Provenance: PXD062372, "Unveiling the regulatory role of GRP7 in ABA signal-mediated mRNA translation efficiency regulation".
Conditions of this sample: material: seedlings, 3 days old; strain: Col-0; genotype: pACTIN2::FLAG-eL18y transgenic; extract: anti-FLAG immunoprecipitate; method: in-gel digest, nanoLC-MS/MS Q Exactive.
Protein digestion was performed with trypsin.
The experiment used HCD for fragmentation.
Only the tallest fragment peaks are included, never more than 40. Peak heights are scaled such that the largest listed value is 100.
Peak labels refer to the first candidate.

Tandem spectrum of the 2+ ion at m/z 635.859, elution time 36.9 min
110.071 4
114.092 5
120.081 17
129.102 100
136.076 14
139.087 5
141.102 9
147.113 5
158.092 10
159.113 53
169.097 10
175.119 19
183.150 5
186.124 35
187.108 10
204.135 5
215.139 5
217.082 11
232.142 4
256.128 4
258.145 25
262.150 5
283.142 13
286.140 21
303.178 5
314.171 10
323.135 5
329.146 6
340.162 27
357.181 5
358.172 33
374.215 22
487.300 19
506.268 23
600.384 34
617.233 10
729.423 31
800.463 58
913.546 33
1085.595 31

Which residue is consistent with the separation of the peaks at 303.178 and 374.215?
The spacing of 71.037 matches alanine (A), whose residue mass is 71.037.

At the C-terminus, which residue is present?
R (arginine).

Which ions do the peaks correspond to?
175.119  y1
232.142  y2
303.178  y3
374.215  y4
487.300  y5
600.384  y6
729.423  y7
800.463  y8
913.546  y9
1085.595  y10
186.124  b2
358.172  b3
158.092  y1-NH3
169.097  b2-NH3
340.162  b3-H2O
258.145  int D[+57.0215]L-CO
286.140  int D[+57.0215]L
314.171  int LAE

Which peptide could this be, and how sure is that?
GKD[+57.0215]LAELIAAGR (good)